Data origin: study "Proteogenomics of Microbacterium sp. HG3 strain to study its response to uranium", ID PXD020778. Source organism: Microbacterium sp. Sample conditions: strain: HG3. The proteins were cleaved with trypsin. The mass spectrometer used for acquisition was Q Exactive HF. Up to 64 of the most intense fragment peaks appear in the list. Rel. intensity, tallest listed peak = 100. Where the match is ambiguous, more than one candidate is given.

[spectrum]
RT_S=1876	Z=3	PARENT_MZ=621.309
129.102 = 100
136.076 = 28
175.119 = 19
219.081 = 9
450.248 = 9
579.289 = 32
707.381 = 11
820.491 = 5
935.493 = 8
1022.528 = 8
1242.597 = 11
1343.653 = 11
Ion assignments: y1+ +R 175.119, y3+ +FQ 450.248, y4+ +E 579.289, y5+ +K 707.381, y7+ +DL 935.493, y8+ +S 1022.528, y10+ +GY 1242.597, y11+ +T 1343.653, internal SM 219.081, immonium Y 136.076
First choice: KSMATTGYSDLKEFQR
Certainty: 99%
Modifications: none
Chemical formula: C80H128N22O27S
Monoisotopic mass: 1860.9040 Da
Bond coverage: 8 of 15
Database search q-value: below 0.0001